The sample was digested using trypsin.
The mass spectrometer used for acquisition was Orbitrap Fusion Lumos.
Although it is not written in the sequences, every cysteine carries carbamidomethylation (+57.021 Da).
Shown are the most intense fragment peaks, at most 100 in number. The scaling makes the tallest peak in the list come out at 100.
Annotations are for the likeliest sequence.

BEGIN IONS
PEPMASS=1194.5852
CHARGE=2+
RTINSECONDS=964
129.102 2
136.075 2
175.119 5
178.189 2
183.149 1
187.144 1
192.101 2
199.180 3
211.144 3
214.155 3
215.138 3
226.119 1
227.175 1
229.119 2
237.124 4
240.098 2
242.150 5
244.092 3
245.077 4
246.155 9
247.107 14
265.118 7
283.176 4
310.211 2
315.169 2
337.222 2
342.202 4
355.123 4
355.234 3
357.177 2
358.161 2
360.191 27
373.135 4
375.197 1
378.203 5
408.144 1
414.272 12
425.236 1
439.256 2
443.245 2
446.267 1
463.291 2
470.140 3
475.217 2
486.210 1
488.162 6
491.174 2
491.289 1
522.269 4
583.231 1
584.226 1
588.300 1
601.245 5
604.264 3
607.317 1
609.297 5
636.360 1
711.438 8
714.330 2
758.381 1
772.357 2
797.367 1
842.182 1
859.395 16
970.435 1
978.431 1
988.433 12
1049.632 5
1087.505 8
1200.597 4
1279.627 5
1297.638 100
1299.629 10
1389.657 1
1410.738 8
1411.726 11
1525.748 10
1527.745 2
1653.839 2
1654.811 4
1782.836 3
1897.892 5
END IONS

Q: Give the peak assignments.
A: y1 175.12 | y2 246.16 | y3 375.20 | y4 522.27 | y5 609.30 | y6 772.36 | y7 859.40 | y8 988.43 | y9 1087.51 | y10 1200.60 | y11 1297.64 | y12 1410.74 | y13 1525.75 | y14 1653.84 | y15 1782.84 | y16 1897.89 | b2 265.12 | b3 378.20 | b4 491.29 | b8 978.43 | y8-H2O 970.44 | y11-H2O 1279.63 | b2-H2O 247.11 | b3-H2O 360.19 | b5-H2O 588.30 | a2 237.12 | a4 463.29 | internal IP-CO 183.15 | internal TL-CO 187.14 | internal LI-CO 199.18 | internal IP 211.14 | internal TL 215.14 | internal LI 227.18 | internal ID 229.12 | internal QD 244.09 | internal DE 245.08 | internal PLV 310.21 | internal LID 342.20 | internal DEQ-H2O 355.12 | internal QDI 357.18 | internal IDE 358.16 | internal DEQ 373.14 | internal DIPL 439.26 | internal DEQD 488.16 | immonium Y 136.08

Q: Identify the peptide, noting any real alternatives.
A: YTLIDEQDIPLVESYSFEAR [99%]